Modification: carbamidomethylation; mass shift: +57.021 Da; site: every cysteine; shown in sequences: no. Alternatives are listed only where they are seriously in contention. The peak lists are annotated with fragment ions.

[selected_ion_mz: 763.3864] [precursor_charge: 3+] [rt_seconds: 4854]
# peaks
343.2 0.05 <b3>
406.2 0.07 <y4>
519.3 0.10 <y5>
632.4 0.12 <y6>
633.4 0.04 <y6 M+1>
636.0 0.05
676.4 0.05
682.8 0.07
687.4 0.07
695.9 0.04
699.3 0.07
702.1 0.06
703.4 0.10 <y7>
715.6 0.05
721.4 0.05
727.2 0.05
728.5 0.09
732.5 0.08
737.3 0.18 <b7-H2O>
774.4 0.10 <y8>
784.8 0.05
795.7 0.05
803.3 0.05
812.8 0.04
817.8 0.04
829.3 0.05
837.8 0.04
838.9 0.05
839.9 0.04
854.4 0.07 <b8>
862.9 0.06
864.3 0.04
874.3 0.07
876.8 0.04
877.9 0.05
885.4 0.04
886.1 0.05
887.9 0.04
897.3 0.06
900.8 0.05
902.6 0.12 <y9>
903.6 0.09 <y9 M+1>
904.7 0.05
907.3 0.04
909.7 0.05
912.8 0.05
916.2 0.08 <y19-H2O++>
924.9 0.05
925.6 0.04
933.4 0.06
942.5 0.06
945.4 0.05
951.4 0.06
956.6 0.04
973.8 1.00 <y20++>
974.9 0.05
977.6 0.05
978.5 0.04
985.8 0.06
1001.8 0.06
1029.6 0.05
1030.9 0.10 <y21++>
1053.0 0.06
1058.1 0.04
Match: (fo)-SINPDEAVAYGAAVQAAILSGDK (75%); else S(fo)INPDEAVAYGAAVQAAILSGDK (10%)

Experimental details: Organisms in this study: Mus musculus and Rattus norvegicus. Brain or neuron membrane fractions solubilized in CL-91, affinity-purified, run briefly on SDS-PAGE, lanes cut in two sections, in-gel trypsin digest; nanoLC C18, acetic acid/acetonitrile gradient, Orbitrap Elite (CID top10) or Q Exactive HF-X (HCD top25), positive mode. Experimental condition: material: brain membrane fraction; treatment: affinity purification with anti-RTN4R; method: Orbitrap Elite, CID top10. Protein digestion was performed with trypsin. Fragment tolerance: 0.5 m/z.